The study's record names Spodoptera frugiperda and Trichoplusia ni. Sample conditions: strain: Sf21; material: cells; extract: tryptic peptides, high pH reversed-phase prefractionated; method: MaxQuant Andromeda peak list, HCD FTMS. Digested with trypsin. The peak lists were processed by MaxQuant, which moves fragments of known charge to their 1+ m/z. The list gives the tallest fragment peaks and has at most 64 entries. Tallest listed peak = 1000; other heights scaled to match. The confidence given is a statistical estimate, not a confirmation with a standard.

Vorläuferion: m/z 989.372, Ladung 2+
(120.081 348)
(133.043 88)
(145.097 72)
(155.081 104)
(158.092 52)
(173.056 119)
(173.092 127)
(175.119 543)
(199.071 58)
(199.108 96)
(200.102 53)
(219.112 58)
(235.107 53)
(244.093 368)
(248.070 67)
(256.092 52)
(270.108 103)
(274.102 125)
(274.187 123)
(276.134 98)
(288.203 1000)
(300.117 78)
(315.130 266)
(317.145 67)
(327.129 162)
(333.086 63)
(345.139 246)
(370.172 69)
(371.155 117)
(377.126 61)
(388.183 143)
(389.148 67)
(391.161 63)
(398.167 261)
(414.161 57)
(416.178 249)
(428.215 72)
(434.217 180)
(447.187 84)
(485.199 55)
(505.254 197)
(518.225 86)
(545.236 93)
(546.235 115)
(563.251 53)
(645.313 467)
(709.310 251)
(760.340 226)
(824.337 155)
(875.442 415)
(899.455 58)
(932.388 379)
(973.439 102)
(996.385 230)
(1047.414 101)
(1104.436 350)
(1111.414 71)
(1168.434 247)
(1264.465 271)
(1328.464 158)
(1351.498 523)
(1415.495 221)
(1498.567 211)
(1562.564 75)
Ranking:
#1 ATDGAFSC[Carbamidomethyl]GDGDDGM[Oxidation]AC[Carbamidomethyl]VR - 99%
Mods: carbamidomethylation on C8, oxidation on M15 and carbamidomethylation on C17 | Calculated mass: 1976.7299 Da | Cleavages seen: 14 of 18 | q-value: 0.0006 | Neutral mass: 1976.729 Da | Residues the ladder does not order: A1-T2, D3-G4, G11-D12, G14-M15
Ion assignments:
120.081: Imm-F
133.043: Imm-C(cam)
145.097: a2
155.081: b2-18
158.092: y1-17
173.092: b2
175.119: y1
244.093: int(DGA)
256.092: int(TDG-18)
270.108: b3-18
274.102: int(TDG)
274.187: y2
276.134: int(GAF)
317.145: a4
327.129: b4-18
333.086: int(C[Carbamidomethyl]GD)
345.139: b4
388.183: a5
391.161: int(DGAF)
398.167: b5-18
416.178: b5
434.217: y3
505.254: y4
545.236: b6-18
563.251: b6
645.313: y6-64
709.310: y6
760.340: y7-64
824.337: y7
932.388: y9-64
996.385: y9
1047.414: y10-64
1104.436: y11-64
1111.414: y10
1168.434: y11
1264.465: y12-64
1328.464: y12
1351.498: y13-64
1415.495: y13
1498.567: y14-64
1562.564: y14